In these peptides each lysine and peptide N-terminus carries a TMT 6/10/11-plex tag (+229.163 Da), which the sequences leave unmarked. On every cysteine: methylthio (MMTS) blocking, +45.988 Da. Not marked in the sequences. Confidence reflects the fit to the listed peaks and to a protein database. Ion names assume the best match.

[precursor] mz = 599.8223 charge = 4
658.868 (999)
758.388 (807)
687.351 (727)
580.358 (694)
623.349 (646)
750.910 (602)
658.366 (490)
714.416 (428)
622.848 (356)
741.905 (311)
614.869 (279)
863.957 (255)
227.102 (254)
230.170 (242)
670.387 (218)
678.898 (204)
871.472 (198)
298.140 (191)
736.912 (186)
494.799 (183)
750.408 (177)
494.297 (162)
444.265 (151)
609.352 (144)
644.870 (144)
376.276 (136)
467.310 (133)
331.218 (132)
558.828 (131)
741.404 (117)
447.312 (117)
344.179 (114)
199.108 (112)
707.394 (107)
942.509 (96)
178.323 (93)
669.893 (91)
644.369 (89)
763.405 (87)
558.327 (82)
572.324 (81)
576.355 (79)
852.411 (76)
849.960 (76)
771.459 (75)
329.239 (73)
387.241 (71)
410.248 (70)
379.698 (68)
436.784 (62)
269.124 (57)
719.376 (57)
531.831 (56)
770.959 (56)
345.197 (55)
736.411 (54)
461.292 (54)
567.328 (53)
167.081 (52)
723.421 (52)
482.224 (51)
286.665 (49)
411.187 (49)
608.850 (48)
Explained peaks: {"y1": 376.276, "y2": 447.312, "y3": 576.355, "y4^2": 467.310, "y5^2": 531.831, "y6^2": 580.358, "y6^3": 387.241, "y9^2": 763.405, "b1": 345.197, "b2": 444.265, "b3": 572.324, "b4": 687.351, "b5": 758.388, "b6": 871.472, "b7": 942.509, "y7-H3PO4^2": 614.869, "y8-H3PO4^2": 678.898, "y8-NH3^2": 719.376, "y9-H3PO4^2": 714.416, "y10-H3PO4^2": 770.959, "intact tag": 230.170, "y10-H3PO4^2+i": 771.459}
Peptide matches:
1. DVQDAIAQS(+79.97)PEKEAK	99%
Modifications: phosphorylation on S9
Formula: C92[13C]12H174N22[15N]3O36P
Monoisotopic mass: 2395.2605 Da
Mass error: -0.2 ppm
Bond coverage: 13 of 14
From protein: SAFB-like transcription modulator (Sltm, Q8CH25)
Location: 281-295
Protein's organism: Mus musculus

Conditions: The sample was taken from Mus musculus. Sample conditions: strain: C57BL/6J; material: quadriceps muscle; extract: TiO2 phosphopeptide enrichment (acetyl-lysine flow-through); sex: female; mixed groups: young, aged, aged + Corylin, pooled reference. Proteolysis was carried out with trypsin. Analysis was carried out on Orbitrap Fusion Lumos.